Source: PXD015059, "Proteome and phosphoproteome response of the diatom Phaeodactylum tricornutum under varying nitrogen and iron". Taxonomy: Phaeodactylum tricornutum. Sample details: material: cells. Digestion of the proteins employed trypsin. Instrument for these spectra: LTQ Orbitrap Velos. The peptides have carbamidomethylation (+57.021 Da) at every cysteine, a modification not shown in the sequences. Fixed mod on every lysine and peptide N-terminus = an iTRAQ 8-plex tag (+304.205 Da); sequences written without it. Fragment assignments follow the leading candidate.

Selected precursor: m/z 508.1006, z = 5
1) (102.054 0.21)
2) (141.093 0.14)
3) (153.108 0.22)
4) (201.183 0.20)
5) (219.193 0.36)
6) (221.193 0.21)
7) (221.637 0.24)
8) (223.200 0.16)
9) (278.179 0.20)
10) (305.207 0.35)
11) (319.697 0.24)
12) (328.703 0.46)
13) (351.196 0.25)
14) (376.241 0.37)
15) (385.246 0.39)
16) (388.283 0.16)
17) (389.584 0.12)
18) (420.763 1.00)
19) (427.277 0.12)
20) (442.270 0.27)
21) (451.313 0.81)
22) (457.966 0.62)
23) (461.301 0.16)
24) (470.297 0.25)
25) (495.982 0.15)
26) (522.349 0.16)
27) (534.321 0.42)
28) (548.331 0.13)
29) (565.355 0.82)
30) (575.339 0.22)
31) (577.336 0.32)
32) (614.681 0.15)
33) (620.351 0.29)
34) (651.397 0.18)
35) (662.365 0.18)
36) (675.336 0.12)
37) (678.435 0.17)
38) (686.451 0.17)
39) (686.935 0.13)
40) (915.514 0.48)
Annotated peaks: b5(2+) = 420.763, y2 = 565.355, y1 = 451.313, b7(3+) = 457.966, b3(2+) = 328.703, b9(3+) = 534.321, b4(2+) = 385.246, b4-18(2+) = 376.241, b10(3+) = 577.336, b11(3+) = 620.351, b1 = 442.270, b6(2+) = 470.297, b1(2+) = 221.637, b3-18(2+) = 319.697, immonium E = 102.054, b2(2+) = 278.179, b7(2+) = 686.451, y3 = 678.435, b8(3+) = 495.982, y2-17 = 548.331
Peptide call: HITLAVKNDEELNK
P(correct): 99%
PTMs: only the fixed ones | Calculated monoisotopic mass: 2535.4789 Da | Precursor mass error: -4.8 ppm | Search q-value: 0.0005 | Taxon: Phaeodactylum tricornutum | Precursor neutral mass: 2535.467 Da | Order not fixed by the main ion series: none